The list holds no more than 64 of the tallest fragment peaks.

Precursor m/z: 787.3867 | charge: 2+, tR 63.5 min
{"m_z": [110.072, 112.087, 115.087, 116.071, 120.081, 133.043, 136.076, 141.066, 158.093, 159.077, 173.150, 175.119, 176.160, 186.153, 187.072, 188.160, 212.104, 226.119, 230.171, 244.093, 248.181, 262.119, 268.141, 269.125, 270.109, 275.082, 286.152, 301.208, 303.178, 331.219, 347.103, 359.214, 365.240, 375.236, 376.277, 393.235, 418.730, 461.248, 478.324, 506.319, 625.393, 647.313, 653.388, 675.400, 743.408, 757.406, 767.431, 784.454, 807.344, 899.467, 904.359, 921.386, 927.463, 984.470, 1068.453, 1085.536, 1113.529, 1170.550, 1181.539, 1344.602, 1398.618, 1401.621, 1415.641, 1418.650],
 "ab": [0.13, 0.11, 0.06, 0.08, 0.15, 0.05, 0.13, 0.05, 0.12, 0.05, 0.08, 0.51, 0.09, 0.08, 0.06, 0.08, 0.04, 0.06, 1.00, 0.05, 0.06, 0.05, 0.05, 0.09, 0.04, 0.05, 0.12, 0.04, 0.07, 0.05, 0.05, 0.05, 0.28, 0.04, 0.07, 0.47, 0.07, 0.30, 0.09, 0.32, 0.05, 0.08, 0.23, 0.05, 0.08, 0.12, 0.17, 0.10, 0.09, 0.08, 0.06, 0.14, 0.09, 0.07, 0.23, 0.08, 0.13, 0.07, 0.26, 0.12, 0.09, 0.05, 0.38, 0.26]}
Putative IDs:
#1 (+229.16)-YLFNC(+57.02)GEGTQR	high, 99%
Mods: a TMT 6/10/11-plex tag on the N-terminus and carbamidomethylation on C5
Share of listed intensity explained: 69%
Cleavages seen: 9 of 10
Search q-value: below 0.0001
Order not fixed by the main ion series: G6-E7
What each peak is: cleaved tag (230.171), y1 (175.119), b1 (393.235), b2 (506.319), y4 (461.248), a1 (365.240), y10 (1181.539), b3 (653.388), y9 (1068.453), b4 (767.431), immonium F (120.081), y8 (921.386), b7 (1113.529), immonium Y (136.076), y1-NH3 (158.093), y2-NH3 (286.152), immonium R-NH3 (112.087), b5 (927.463), a2 (478.324), y7 (807.344), y6 (647.313), a7 (1085.536), a5 (899.467), b8 (1170.550), y2 (303.178), internal GE (187.072), y8-NH3 (904.359), immonium C(cam) (133.043), a3 (625.393), internal GT-H2O (141.066), internal GEG (244.093), internal NC(+57.02) (275.082), internal C(+57.02)GE (347.103), internal GT (159.077), internal FN (262.119)

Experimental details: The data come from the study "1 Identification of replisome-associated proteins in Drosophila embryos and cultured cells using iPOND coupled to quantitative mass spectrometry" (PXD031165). The sample originates from Drosophila melanogaster. Sample details: extract: iPOND streptavidin pull-down of EdU-labelled nascent chromatin; multiplexed conditions: EdU pulse and thymidine chase replicates. Proteolysis was carried out with trypsin. Precursors were fragmented using HCD.